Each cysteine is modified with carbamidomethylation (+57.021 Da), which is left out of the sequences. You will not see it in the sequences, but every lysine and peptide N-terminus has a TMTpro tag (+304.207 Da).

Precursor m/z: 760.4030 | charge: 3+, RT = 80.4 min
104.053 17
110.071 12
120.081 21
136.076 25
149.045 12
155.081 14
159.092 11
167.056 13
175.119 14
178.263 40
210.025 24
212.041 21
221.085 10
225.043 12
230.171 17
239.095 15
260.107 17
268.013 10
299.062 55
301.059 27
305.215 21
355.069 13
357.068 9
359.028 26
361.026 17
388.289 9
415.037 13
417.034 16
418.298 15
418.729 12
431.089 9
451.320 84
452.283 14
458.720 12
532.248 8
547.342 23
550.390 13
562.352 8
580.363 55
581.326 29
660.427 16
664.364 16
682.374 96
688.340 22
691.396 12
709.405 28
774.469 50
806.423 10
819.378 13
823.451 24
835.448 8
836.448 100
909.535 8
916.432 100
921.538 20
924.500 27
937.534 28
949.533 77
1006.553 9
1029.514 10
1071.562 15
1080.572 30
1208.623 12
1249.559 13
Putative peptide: FETPGIMQFTNEEK
Estimated probability: 0.99
Next best: nothing close
PTMs: only the fixed ones; Chemical formula: C90[13C]14H161N19[15N]4O31S; Calculated mass: 2278.1801 Da; Error: +3.1 ppm; Backbone bonds with an ion: 12 of 13; Taxon: Mus musculus; Measured neutral mass: 2278.187 Da; Residues whose order the peaks leave open: P4-G5
Peak identities:
451.320  y1
580.363  y2
709.405  y3
823.451  y4
924.500  y5
1071.562  y6
452.283  b1
581.326  b2
682.374  b3
836.448  b5
949.533  b6
1080.572  b7
1208.623  b8
562.352  y2-H2O
691.396  y3-H2O
806.423  y4-NH3
664.364  b3-H2O
921.538  a6
155.081  internal PG
260.107  internal MQ
104.053  imm M
120.081  imm F
305.215  whole tag

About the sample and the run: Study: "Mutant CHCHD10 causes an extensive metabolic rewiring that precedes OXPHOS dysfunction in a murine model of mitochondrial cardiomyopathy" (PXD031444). Species of origin: Mus musculus. Sample conditions: material: heart. The digesting enzyme was trypsin. Instrument: Orbitrap Fusion Lumos; fragmentation: HCD.